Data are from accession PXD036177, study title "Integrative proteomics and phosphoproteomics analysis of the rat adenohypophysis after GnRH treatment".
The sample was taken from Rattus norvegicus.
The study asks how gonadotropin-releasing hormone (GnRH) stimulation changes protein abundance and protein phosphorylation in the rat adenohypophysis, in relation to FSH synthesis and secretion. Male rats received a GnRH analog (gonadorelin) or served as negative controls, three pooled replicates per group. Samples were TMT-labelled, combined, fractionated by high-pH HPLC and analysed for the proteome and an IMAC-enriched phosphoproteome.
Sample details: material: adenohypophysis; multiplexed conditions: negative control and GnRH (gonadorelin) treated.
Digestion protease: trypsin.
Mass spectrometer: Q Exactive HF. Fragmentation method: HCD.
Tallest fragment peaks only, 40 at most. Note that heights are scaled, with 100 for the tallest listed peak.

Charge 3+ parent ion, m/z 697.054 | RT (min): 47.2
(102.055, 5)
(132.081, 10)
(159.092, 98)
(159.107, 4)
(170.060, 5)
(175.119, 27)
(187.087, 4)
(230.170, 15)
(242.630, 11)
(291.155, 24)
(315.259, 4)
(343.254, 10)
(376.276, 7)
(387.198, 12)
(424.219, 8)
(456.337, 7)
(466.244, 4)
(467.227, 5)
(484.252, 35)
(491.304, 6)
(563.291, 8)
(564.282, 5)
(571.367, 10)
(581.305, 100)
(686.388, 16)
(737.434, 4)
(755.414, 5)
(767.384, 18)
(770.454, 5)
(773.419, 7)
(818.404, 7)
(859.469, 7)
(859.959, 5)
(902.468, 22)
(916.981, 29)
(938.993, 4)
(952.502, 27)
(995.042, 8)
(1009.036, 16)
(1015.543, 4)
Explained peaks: 376.276 -> y1+; 491.304 -> y2+; 343.254 -> b1+; 456.337 -> b2+; 770.454 -> b5+; 466.244 -> y6-H2O++; 315.259 -> a1+; 102.055 -> E immonium; 230.170 -> intact tag
Rank 1: [TMT6plex]-ILAENLGEATEDIDK[TMT6plex]
Certainty: highly likely
Modifications: a TMT 6/10/11-plex tag on the N-terminus and a TMT 6/10/11-plex tag on K15
Formula: C85[13C]8H155N19[15N]2O32
Calculated monoisotopic mass: 2088.1356 Da
Share of listed intensity explained: 10%
Bonds covered: 5 of 14
Protein match: Vacuolar protein sorting 13 homolog C (Vps13c, A0A8I5ZMR7)
Taxon: Rattus norvegicus
Neutral mass: 2088.140 Da